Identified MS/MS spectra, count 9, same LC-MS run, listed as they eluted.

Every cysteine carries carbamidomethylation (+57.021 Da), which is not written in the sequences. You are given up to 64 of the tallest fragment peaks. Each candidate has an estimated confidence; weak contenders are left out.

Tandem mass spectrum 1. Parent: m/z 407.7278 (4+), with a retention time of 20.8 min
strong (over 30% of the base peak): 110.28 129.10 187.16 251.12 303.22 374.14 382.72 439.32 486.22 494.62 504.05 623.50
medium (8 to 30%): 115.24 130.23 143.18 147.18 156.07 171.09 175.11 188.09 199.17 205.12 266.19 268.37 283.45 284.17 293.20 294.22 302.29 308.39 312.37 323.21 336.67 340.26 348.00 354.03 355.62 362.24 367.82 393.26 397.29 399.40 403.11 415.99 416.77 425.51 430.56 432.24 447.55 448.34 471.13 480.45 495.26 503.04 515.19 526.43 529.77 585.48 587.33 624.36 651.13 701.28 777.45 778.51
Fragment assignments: {"110.28": "imm. H", "129.10": "y1-H2O", "147.18": "y1", "266.19": "y2-H2O", "284.17": "y2", "382.72": "b8(2+)", "397.29": "y3", "439.32": "b9(2+)", "526.43": "y4", "529.77": "y9(2+)", "623.50": "y5", "624.36": "y5 13C"}
Putative peptide: KVGGEVHGLQPELHK - secure

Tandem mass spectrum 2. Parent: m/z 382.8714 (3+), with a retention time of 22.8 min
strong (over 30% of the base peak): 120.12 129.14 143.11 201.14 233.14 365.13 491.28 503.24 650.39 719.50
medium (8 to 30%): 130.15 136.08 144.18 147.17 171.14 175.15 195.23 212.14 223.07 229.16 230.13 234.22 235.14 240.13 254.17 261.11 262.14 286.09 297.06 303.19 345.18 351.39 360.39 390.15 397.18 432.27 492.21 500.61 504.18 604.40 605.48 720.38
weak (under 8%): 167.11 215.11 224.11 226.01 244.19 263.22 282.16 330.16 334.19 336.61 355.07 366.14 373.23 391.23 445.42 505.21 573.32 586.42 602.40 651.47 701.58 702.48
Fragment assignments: {"129.14": "y1-H2O", "147.17": "y1", "230.13": "a2", "240.13": "b2-H2O", "244.19": "y2-H2O", "262.14": "y2", "303.19": "y5(2+)", "351.39": "y6-H2O(2+)", "360.39": "y6(2+)", "373.23": "y3-NH3", "390.15": "y3", "445.42": "y8(2+)", "491.28": "y4", "492.21": "y4 13C", "586.42": "y5-H2O", "604.40": "y5", "719.50": "y6", "720.38": "y6 13C"}
Putative peptide: EQGIDLTKDK - secure

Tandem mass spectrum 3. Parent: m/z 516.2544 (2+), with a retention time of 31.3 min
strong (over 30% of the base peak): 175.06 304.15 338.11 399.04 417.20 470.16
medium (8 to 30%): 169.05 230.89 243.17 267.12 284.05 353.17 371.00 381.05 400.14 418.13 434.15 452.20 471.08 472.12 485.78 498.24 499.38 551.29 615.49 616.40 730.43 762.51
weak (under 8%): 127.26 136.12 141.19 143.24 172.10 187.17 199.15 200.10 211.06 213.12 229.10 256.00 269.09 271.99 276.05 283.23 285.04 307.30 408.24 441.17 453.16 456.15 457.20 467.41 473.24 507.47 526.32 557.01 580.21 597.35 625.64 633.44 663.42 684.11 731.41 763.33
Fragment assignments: {"169.05": "b2-H2O", "175.06": "y1", "187.17": "b2", "284.05": "b3-H2O", "304.15": "y2", "399.04": "b4-H2O", "400.14": "b4-H2O 13C", "417.20": "y3 or b4", "498.24": "b5-H2O or y4-H2O", "615.49": "y5", "616.40": "y5 13C", "730.43": "y6", "731.41": "y6 13C"}
Putative peptide: EGDDVVIER - secure

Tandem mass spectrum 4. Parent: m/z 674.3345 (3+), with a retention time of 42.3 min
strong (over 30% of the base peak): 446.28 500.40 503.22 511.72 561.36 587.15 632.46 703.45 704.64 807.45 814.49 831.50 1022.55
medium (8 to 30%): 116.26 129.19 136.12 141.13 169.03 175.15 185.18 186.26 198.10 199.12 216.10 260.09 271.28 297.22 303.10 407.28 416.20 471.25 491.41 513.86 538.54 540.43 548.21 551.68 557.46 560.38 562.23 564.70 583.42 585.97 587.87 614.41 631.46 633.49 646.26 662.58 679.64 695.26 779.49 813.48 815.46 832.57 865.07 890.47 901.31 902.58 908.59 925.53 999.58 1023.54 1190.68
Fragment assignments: {"136.12": "imm. Y", "175.15": "y1", "271.28": "y2-NH3", "446.28": "y4", "500.40": "y10(2+)", "511.72": "b9(2+)", "557.46": "y11(2+)", "560.38": "b10(2+)", "561.36": "y5", "562.23": "y5 13C", "614.41": "y6-H2O", "632.46": "y6", "633.49": "y6 13C", "695.26": "b13(2+)", "703.45": "y7", "704.64": "y7 13C", "779.49": "a7 or b15-H2O(2+)", "807.45": "b7", "813.48": "y8-H2O", "814.49": "y8-NH3", "815.46": "y8-NH3 13C", "831.50": "y8", "832.57": "y8 13C", "890.47": "b8-H2O", "902.58": "y9", "908.59": "b8", "999.58": "y10", "1022.55": "b9", "1023.54": "b9 13C", "1190.68": "b11"}
Putative peptide: YREVMGATNPAQAADGTIR - secure

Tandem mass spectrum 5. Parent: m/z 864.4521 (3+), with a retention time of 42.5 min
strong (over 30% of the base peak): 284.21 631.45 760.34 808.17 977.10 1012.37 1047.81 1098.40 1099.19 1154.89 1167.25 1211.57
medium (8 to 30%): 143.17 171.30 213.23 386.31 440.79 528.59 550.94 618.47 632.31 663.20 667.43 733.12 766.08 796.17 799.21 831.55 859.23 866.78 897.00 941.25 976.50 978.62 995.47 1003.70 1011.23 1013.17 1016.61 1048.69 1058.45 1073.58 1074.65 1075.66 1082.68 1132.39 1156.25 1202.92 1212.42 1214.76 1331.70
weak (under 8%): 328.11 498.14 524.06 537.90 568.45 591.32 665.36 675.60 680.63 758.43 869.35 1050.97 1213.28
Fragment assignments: {"143.17": "a2", "171.30": "b2", "284.21": "b3", "631.45": "b12(2+)", "760.34": "y7", "799.21": "y15(2+)", "808.17": "y23(3+) or b16(2+)", "941.25": "y17(2+)", "976.50": "y9 or y18(2+)", "978.62": "b10-NH3", "995.47": "b10", "1012.37": "y19(2+)", "1047.81": "y20(2+)", "1073.58": "y10", "1098.40": "y21(2+)", "1154.89": "y22(2+)", "1211.57": "y23(2+)"}
Putative peptide: AVLLTAAAQRHEAGEPDTATEQALK - secure

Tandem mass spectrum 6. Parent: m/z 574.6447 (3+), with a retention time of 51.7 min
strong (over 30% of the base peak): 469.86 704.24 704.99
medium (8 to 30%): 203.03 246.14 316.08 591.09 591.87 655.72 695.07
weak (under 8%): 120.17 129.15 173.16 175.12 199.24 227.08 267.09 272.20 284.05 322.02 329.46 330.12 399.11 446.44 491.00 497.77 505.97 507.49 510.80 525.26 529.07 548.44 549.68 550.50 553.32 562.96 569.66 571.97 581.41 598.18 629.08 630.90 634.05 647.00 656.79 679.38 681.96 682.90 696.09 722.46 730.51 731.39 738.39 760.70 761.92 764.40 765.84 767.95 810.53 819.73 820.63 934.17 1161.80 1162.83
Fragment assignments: {"203.03": "b2", "246.14": "y2", "316.08": "b3", "469.86": "y13(3+)", "505.97": "y9(2+)", "591.09": "y11(2+)", "655.72": "y12(2+)", "695.07": "y13-H2O(2+)", "704.24": "y13(2+)"}
Putative peptide: SDLPEGIRPLTPAEAR - secure

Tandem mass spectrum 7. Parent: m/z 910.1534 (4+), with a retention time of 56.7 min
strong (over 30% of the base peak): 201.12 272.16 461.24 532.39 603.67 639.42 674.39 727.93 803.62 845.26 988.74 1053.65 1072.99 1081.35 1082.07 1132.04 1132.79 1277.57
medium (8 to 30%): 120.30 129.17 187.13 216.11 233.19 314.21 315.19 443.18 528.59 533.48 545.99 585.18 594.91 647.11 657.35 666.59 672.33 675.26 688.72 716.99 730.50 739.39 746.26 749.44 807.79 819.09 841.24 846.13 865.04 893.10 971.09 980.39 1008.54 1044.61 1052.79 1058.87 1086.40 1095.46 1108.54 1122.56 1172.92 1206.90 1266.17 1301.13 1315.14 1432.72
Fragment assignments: {"120.30": "imm. F", "129.17": "y2-H2O", "201.12": "b2", "314.21": "b3", "443.18": "y5-H2O or b4-H2O", "461.24": "y5 or b4", "532.39": "y6 or b5", "639.42": "b12(2+)", "657.35": "y8-NH3", "674.39": "y8", "675.26": "y8 13C", "803.62": "y9", "845.26": "y17(2+)", "988.74": "y20(2+)", "1052.79": "y22(2+)", "1081.35": "y23(2+)", "1122.56": "y24-H2O(2+)", "1277.57": "b12"}
Putative peptide: EALFAEDDEADAVTGGAATDEKPSESNNEAAADKAAG - probable

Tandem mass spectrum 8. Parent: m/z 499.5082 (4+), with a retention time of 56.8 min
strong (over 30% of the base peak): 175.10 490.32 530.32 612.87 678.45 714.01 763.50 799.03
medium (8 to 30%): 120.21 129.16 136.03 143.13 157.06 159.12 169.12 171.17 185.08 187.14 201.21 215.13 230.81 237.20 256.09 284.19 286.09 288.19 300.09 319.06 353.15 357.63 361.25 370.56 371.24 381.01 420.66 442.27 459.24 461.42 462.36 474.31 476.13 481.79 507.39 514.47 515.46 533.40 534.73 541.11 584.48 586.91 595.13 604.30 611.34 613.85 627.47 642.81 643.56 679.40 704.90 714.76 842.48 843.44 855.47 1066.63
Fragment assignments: {"120.21": "imm. F", "136.03": "imm. Y", "175.10": "y1", "187.14": "a2", "215.13": "b2", "286.09": "b3", "371.24": "a4", "442.27": "a5", "490.32": "y8(2+)", "584.48": "y10(2+)", "612.87": "y11(2+)", "678.45": "y12(2+)", "714.01": "y13(2+)", "763.50": "y14(2+)", "799.03": "y15(2+)", "842.48": "y7", "843.44": "y7 13C", "855.47": "y16(2+)", "1066.63": "y9"}
Putative peptide: VDALAVAMGTSHGAYKFTR - secure

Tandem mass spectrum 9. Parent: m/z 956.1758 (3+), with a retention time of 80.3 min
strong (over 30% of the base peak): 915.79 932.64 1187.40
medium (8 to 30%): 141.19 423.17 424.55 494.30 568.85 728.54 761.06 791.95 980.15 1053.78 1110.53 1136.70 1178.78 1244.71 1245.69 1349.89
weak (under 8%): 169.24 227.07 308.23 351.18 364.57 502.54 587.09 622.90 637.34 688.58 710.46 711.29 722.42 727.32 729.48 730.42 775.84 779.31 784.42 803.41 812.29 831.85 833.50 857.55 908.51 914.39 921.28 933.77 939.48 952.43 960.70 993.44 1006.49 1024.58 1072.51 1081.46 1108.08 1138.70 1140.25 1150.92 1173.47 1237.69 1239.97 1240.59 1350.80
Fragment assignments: {"141.19": "a2", "169.24": "b2", "494.30": "b5", "568.85": "y11(2+)", "710.46": "y14(2+)", "791.95": "y23(3+)", "908.51": "b9", "915.79": "y18(2+)", "932.64": "y27(3+)", "980.15": "y19(2+)", "1053.78": "y20(2+)", "1110.53": "y21(2+)", "1136.70": "y11", "1138.70": "y22(2+)", "1187.40": "y23(2+)", "1244.71": "y24(2+) or b25-H2O(2+)", "1349.89": "y26(2+)"}
Putative peptide: APPLDPGLFEPEALPADAPARPVSPVSR - probable

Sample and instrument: Sample origin: Methylorubrum extorquens PA1. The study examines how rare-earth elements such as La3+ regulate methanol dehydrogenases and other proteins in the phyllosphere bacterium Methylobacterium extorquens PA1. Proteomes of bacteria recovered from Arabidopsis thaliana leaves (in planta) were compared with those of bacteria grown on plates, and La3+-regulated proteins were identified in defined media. Sample conditions: strain: PA1; material: bacterial cells. Protease: trypsin. Peptides were fragmented with HCD and the spectra were recorded on Orbitrap Fusion. Low-resolution MS/MS; allow 0.5 m/z on fragment masses.